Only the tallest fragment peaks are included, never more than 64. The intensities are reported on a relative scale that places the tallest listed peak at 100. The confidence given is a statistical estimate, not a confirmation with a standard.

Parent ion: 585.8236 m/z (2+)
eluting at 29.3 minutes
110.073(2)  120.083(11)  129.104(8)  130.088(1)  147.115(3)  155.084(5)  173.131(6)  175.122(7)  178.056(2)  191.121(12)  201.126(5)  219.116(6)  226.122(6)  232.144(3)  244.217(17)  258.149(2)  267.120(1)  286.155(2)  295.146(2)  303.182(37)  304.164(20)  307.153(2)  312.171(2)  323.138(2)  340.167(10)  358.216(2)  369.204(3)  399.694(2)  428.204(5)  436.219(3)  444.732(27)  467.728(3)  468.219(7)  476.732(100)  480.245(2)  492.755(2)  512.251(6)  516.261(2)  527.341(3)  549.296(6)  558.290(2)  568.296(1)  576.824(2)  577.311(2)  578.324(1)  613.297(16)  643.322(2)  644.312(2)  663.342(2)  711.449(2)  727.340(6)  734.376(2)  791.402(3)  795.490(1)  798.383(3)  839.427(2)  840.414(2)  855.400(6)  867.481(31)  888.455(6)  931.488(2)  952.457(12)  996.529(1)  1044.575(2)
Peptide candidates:
- SLIGRPQDQ(+0.98)R | toss-up, 55%
Ions assigned: 173.131: a2, 175.122: y1, 201.126: b2, 286.155: y2-H2O, 304.164: y2, 527.341: b5, 576.824: prec-H2O++, 577.311: prec-NH3++, 644.312: y5, 839.427: y7-H2O, 840.414: y7-NH3, 867.481: b8, 996.529: b9

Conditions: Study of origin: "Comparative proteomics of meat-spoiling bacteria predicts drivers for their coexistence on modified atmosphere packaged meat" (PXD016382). Protease used: trypsin. Setup: Q Exactive HF-X, HCD.